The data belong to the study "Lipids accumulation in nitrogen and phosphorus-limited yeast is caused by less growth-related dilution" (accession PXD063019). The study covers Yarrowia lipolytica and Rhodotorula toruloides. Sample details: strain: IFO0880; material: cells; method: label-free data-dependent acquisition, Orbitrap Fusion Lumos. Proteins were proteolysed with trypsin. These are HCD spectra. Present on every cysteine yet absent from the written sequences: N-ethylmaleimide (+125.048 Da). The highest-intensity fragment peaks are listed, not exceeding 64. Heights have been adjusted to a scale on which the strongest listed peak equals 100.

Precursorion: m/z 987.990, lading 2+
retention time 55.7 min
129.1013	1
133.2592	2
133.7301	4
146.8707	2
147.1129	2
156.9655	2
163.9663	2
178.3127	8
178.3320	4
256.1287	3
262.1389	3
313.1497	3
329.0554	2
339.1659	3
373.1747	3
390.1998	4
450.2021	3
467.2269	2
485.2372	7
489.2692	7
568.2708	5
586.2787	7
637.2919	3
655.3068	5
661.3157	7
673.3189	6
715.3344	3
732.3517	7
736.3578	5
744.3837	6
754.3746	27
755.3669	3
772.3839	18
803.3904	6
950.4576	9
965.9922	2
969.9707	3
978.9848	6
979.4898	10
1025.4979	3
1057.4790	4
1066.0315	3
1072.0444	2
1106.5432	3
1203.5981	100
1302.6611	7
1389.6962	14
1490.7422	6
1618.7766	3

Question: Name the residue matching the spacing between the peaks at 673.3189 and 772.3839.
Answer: With a residue mass of 99.0684, valine (V) matches the gap of 99.0650.

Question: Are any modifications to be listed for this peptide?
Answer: No, none to report.

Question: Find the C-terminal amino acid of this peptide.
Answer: Lysine (K).

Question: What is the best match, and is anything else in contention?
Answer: {"PGTTQTSVPGVFAAGDVQDK": "99%"}

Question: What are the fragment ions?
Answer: y1 (147.1129); y2 (262.1389); y3 (390.1998); y4 (489.2692); y6 (661.3157); y7 (732.3517); y8 (803.3904); y9 (950.4576); y11 (1106.5432); y12 (1203.5981); y13 (1302.6611); y14 (1389.6962); y15 (1490.7422); b3 (256.1287); b5 (485.2372); b6 (586.2787); b7 (673.3189); b8 (772.3839); y1-H2O (129.1013); y3-NH3 (373.1747); y7-NH3 (715.3344); b4-H2O (339.1659); b5-H2O (467.2269); b6-H2O (568.2708); b7-H2O (655.3068); b8-H2O (754.3746); b8-NH3 (755.3669); a8 (744.3837); p-H2O++ (978.9848); p-NH3++ (979.4898)